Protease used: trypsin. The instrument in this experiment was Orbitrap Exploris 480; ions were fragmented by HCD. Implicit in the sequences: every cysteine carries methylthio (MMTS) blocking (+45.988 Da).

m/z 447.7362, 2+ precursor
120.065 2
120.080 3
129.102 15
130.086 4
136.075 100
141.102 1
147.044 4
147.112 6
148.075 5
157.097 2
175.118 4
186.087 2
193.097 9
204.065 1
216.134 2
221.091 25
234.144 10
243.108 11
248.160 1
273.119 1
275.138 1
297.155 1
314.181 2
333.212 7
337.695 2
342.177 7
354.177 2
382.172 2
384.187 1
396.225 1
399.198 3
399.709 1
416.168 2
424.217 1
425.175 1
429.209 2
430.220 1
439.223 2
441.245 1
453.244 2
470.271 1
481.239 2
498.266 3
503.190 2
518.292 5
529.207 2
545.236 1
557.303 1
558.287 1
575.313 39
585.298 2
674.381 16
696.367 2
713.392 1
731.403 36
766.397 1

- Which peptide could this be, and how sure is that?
  YGVGGQVSK (confidence 0.99)

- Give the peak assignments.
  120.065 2 n/a
120.080 3 n/a
129.102 15 y1-H2O
130.086 4 y1-NH3
136.075 100 imm(Y)
141.102 1 n/a
147.044 4 n/a
147.112 6 y1
148.075 5 n/a
157.097 2 int(GV)
175.118 4 n/a
186.087 2 int(GQ)
193.097 9 a2
204.065 1 n/a
216.134 2 y2-H2O
221.091 25 b2
234.144 10 y2
243.108 11 int(GGQ)
248.160 1 n/a
273.119 1 n/a
275.138 1 n/a
297.155 1 n/a
314.181 2 n/a
333.212 7 y3
337.695 2 y7(2+)
342.177 7 int(VGGQ)
354.177 2 n/a
382.172 2 n/a
384.187 1 n/a
396.225 1 n/a
399.198 3 n/a
399.709 1 n/a
416.168 2 n/a
424.217 1 n/a
425.175 1 n/a
429.209 2 n/a
430.220 1 n/a
439.223 2 parent-NH3(2+)
441.245 1 n/a
453.244 2 n/a
470.271 1 n/a
481.239 2 n/a
498.266 3 n/a
503.190 2 n/a
518.292 5 y5
529.207 2 n/a
545.236 1 b6-NH3
557.303 1 y6-H2O
558.287 1 y6-NH3
575.313 39 y6
585.298 2 n/a
674.381 16 y7
696.367 2 n/a
713.392 1 y8-H2O
731.403 36 y8
766.397 1 n/a